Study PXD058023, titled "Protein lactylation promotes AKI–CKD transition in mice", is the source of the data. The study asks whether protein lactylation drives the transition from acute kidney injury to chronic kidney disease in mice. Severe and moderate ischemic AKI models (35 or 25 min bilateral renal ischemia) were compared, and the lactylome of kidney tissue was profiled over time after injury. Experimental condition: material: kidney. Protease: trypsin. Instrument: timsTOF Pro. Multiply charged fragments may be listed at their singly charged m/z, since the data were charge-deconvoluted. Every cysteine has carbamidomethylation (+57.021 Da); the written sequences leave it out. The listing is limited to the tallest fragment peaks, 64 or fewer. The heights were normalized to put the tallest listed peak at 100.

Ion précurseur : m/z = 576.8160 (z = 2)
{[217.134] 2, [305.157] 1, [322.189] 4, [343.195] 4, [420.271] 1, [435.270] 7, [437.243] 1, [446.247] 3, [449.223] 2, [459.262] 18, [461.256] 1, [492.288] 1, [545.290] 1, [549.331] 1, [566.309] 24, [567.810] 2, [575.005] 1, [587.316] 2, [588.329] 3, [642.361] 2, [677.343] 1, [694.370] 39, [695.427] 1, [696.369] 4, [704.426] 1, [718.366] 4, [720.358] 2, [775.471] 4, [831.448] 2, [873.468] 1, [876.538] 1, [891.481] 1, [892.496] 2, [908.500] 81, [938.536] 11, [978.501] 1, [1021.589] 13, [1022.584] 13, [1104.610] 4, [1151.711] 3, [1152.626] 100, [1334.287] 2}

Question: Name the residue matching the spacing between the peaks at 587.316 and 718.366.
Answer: The residue mass of methionine (M) is 131.040, which matches the gap of 131.050.

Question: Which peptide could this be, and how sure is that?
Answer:
#1 MLK(hib)QMLFR (90%)

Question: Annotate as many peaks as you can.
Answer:
* 217.134 = a2
* 305.157 = y2-NH3
* 322.189 = y2
* 343.195 = internal K(hib)Q
* 435.270 = y3
* 446.247 = y6-NH3++
* 459.262 = b3
* 566.309 = y4
* 567.810 = prec-H2O++
* 587.316 = b4
* 677.343 = y5-NH3
* 694.370 = y5
* 718.366 = b5
* 831.448 = b6
* 891.481 = y6-NH3
* 908.500 = y6
* 978.501 = b7
* 1021.589 = y7
* 1022.584 = y7 13C
* 1152.626 = prec